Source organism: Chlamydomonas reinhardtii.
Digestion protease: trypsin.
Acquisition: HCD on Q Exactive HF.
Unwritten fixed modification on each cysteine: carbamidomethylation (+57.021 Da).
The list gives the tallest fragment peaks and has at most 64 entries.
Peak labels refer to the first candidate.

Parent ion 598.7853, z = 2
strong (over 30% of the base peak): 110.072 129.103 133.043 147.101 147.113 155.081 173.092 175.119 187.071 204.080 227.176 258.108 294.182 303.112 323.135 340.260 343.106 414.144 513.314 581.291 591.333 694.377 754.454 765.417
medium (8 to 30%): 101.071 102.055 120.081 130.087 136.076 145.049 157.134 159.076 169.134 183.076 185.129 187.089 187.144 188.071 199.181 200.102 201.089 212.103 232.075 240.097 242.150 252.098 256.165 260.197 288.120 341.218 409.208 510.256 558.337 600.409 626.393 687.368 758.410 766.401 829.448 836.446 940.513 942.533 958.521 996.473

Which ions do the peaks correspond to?
a1 102.055 | immonium F 120.081 | y1-18 129.103 | y1-17 130.087 | immonium C(cam) 133.043 | y1 147.113 | a2 173.092 | b2-18 183.076 | b2 201.089 | internal-AAI 256.165 | internal-ATD 288.120 | y2 294.182 | internal-ACA 303.112 | b3-18 343.106 | y3 409.208 | b4-18 414.144 | y4 510.256 | y5 581.291 | y6 694.377 | y7 765.417 | y8 836.446 | y9 996.473

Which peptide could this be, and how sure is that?
EACAAIATDFK, secure, 99%